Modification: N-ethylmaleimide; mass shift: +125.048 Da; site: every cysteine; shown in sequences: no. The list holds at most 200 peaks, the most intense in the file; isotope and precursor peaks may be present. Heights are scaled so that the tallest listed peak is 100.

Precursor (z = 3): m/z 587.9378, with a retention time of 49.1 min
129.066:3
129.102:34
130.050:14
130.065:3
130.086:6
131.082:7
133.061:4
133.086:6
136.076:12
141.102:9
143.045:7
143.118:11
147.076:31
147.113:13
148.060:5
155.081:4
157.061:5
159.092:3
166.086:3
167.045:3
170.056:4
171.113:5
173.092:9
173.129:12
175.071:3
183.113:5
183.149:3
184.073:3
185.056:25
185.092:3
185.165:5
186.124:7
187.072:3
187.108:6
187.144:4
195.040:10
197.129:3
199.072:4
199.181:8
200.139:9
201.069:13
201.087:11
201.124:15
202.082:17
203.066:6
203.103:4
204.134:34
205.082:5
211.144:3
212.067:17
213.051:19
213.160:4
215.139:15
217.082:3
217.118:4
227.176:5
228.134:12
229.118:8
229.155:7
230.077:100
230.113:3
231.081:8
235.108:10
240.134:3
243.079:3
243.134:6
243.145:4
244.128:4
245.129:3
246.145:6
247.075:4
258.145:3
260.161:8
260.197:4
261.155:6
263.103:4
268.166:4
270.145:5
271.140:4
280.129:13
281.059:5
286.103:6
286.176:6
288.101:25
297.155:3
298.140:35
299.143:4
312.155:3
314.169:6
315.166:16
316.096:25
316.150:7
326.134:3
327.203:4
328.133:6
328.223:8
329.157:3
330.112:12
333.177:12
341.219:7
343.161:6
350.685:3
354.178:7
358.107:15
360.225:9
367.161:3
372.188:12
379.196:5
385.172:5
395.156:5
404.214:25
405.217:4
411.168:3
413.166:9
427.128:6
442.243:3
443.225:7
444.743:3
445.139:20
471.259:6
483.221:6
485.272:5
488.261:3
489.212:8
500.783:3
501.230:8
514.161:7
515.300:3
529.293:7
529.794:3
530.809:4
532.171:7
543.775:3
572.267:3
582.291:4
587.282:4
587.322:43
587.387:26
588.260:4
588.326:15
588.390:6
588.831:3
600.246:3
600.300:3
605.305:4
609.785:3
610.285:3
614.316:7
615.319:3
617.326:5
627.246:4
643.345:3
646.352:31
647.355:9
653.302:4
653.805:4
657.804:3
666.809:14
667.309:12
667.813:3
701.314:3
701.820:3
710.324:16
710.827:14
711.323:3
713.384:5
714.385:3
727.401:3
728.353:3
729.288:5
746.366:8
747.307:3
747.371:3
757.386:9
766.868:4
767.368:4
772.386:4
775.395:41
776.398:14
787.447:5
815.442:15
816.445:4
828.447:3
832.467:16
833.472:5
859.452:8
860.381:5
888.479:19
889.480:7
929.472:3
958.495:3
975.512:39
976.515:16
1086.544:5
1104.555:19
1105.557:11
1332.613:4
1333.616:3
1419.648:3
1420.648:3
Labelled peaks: {"147.11": "y1 +K", "204.13": "y2 +G", "333.18": "y3 +E", "404.21": "y4 +A", "646.35": "y5 +K[GG]", "775.40": "y6 +E", "888.48": "y7 +L", "444.74": "y7++", "975.51": "y8 +S", "488.26": "y8++", "1104.56": "y9 +E", "1332.61": "y10 +C", "666.81": "y10++", "1419.65": "y11 +S", "710.32": "y11++", "766.87": "y12++ +I", "230.08": "b2 +DN", "343.16": "b3 +I", "129.10": "y1-H2O", "130.09": "y1-NH3", "186.12": "y2-H2O", "187.11": "y2-NH3", "316.15": "y3-NH3", "757.39": "y6-H2O", "379.20": "y6-H2O++", "1086.54": "y9-H2O", "543.78": "y9-H2O++", "657.80": "y10-H2O++", "701.31": "y11-H2O++", "212.07": "b2-H2O", "213.05": "b2-NH3", "326.13": "b3-NH3", "413.17": "b4-NH3", "202.08": "a2", "315.17": "a3", "427.13": "int. SCE-H2O", "443.23": "int. EK[GG]A", "445.14": "int. SCE", "485.27": "int. LEK[GG]", "532.17": "int. SCES", "572.27": "int. EK[GG]AE", "231.08": "b2 isotope", "405.22": "y4 isotope", "647.36": "y5 isotope", "667.31": "y10++ isotope", "667.81": "y10++ 2nd isotope", "701.82": "y11-H2O++ isotope", "710.83": "y11++ isotope", "711.32": "y11++ 2nd isotope", "767.37": "y12++ isotope", "776.40": "y6 isotope", "889.48": "y7 isotope", "976.52": "y8 isotope", "1105.56": "y9 isotope", "1333.62": "y10 isotope", "1420.65": "y11 isotope"}
Potential peptides:
  DNISCESLEK[GG]AEGK (99%)
Molecular formula: C71H116N20O30S | Theoretical neutral mass: 1760.7887 Da | Cleavages seen: 12 of 13 | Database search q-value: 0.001 | Observed mass: 1760.792 Da | Cleavage: one end was not made by the enzyme | Order not shown by the fragments: D1-N2

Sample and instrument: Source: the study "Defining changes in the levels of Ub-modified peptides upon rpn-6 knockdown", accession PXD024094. In terms of species, the sample is from Caenorhabditis elegans. Conditions of this sample: material: whole worms; genotype: wild type; time: day 5 of adulthood; extract: diGly (K-ε-GG) peptide enrichment; treatment: rpn-6 RNAi. Proteins were digested with trypsin. Peptides were fragmented with HCD and the spectra were recorded on Q Exactive HF.